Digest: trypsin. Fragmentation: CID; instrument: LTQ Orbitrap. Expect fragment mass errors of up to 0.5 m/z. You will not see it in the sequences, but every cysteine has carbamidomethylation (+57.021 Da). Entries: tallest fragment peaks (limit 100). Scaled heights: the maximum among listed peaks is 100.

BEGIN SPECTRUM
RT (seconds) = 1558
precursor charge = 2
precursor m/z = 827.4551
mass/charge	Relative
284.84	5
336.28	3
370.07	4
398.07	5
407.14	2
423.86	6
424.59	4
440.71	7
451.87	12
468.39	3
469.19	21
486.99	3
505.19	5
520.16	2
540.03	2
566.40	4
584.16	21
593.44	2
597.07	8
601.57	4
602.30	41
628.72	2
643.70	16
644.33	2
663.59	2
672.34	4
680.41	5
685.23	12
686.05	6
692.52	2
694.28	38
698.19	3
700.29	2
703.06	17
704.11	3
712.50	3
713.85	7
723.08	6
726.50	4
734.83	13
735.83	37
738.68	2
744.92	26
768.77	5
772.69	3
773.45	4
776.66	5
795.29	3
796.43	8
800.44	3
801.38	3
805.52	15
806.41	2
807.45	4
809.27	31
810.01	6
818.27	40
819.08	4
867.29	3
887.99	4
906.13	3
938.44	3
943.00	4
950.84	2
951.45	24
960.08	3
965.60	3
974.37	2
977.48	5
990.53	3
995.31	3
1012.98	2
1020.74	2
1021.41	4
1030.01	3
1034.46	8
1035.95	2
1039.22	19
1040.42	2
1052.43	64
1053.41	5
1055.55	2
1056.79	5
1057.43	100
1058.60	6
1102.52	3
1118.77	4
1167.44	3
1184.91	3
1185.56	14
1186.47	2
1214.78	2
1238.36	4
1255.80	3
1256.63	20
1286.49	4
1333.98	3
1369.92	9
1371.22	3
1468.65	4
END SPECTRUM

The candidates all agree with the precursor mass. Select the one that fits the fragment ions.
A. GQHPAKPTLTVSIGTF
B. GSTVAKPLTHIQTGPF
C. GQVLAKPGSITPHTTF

C (GQVLAKPGSITPHTTF). b and y ions matched to peaks: 6 for A, 2 for B and 24 for C.

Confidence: 0.99
Interpreted peaks: 1057.43 -> y10, 1052.43 -> b11, 602.30 -> y5, 818.27 -> precursor-H2O 2+, 694.28 -> b7, 744.92 -> b15 2+, 951.45 -> b10, 584.16 -> y5-H2O or y11-H2O 2+, 469.19 -> b5, 1256.63 -> y12, 703.06 -> y6, 643.70 -> b13 2+, 1185.56 -> y11, 734.83 -> y14 2+, 685.23 -> y6-H2O or y13 2+, 1369.92 -> y13 or b14-H2O, 1034.46 -> b11-H2O, 1058.60 -> y10 isotope, 505.19 -> y4, 398.07 -> b4, 1053.41 -> b11 isotope, 370.07 -> a4, 1286.49 -> b13, 1468.65 -> y14, 1167.44 -> y11-H2O, 704.11 -> y6 isotope, 1186.47 -> y11 isotope